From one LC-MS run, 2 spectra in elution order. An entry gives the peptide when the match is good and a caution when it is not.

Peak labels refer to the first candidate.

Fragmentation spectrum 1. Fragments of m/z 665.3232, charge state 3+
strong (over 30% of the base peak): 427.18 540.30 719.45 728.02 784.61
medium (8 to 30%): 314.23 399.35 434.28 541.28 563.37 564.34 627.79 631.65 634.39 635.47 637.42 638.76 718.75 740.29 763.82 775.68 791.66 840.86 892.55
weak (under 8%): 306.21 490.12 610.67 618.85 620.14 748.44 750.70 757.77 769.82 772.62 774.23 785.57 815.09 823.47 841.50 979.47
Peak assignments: 306.21 y2, 314.23 b3, 399.35 a4, 427.18 b4, 434.28 y3, 540.30 b5, 541.28 b5 13C, 563.37 y4, 564.34 y4 13C, 618.85 y11-H2O(2+), 627.79 y11(2+), 634.39 y5, 728.02 y13(2+), 740.29 b7, 748.44 y6, 775.68 y14-H2O(2+), 784.61 y14(2+), 840.86 y15(2+), 892.55 y8, 979.47 y9
Leading candidate: [Formyl]-LGDLLISQFSGSNAEQMR
Estimated probability: 90%
Mods: formylation on the N-terminus
Theoretical neutral mass: 1992.9575 Da
Cleavages seen: 11 of 17
Stretches of unproven order: L1-D3, I6-S7, Q8-F9, G11-S12, M17-R18

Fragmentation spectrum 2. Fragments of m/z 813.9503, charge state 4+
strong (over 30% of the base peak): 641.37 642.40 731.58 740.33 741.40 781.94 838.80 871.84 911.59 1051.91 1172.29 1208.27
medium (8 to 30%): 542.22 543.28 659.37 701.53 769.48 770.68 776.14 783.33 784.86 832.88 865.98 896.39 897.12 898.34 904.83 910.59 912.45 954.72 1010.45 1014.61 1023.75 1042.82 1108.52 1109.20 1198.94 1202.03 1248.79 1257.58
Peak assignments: 542.22 y4, 543.28 y4 13C, 641.37 y5, 642.40 y5 13C, 731.58 b13(2+), 740.33 y6, 741.40 y6 13C, 783.33 b7, 896.39 y16(2+), 910.59 y8, 911.59 b8, 912.45 b8 13C, 954.72 b17(2+), 1010.45 y18(2+), 1051.91 b19(2+), 1108.52 b20(2+), 1172.29 b21(2+), 1257.58 b23(2+)
Leading candidate: SPQEEVLQPLINLYGLLHGLQAVVVQQE[Dehydrated]R
Estimated probability: 35%
Alternative assignments: something unlisted, 65%

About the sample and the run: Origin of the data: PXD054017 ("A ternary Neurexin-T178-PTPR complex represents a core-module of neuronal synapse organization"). Species listed for the study: Mus musculus and Rattus norvegicus. Brain or neuron membrane fractions solubilized in CL-91, affinity-purified, run briefly on SDS-PAGE, lanes cut in two sections, in-gel trypsin digest; nanoLC C18, acetic acid/acetonitrile gradient, Orbitrap Elite (CID top10) or Q Exactive HF-X (HCD top25), positive mode. Sample conditions: material: brain membrane fraction; genotype: NRX3 knockout; treatment: affinity purification with anti-NRX3; method: Orbitrap Elite, CID top10. Digestion of the proteins employed trypsin. MS2 fragmentation method: CID. Fragment masses are of low resolution, good to about 0.5 m/z.